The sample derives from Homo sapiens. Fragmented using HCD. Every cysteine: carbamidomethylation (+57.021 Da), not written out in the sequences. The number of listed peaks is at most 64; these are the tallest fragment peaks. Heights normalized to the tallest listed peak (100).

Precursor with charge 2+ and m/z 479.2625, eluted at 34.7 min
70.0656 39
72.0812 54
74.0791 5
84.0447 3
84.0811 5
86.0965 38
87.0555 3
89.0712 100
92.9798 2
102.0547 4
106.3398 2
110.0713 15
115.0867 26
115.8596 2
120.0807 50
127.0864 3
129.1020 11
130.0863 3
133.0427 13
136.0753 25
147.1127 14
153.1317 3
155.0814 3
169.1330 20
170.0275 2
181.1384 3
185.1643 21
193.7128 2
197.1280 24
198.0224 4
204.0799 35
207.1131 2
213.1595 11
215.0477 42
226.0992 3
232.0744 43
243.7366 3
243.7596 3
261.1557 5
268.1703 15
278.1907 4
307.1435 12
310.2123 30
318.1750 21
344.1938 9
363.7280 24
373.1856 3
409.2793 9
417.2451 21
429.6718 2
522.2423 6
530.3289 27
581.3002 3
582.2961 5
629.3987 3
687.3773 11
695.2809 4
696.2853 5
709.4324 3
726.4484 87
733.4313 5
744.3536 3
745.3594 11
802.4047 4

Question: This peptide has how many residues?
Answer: 9 residues long.

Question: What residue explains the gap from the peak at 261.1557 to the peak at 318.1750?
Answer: The two peaks differ by 57.0193; this matches glycine (G), residue mass 57.0215.

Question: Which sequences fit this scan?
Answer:
1. ACPVLVGNK - 99%

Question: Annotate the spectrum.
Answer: imm P 70.0656, imm V 72.0812, imm K-NH3 84.0811, imm L/I 86.0965, imm N 87.0555, y1-H2O 129.1020, y1-NH3 130.0863, imm C(cam) 133.0427, y1 147.1127, internal PV-CO 169.1330, internal VL-CO 185.1643, internal PV 197.1280, a2 204.0799, internal VL 213.1595, b2 232.0744, y2 261.1557, internal PVL 310.2123, y3 318.1750, y7 2+ 363.7280, internal PVLV 409.2793, y4 417.2451, y5 530.3289, y6 629.3987, y7 726.4484

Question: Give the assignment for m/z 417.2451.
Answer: The m/z 417.2451 peak is y4, meaning the last 4 residues (VGNK), charge 1+.

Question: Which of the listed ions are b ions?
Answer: b2.

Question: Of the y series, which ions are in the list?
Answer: y1, y2, y3, y4, y5, y6 and y7.

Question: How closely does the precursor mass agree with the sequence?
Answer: m/z (calc) = 479.2629; error = -0.9 ppm.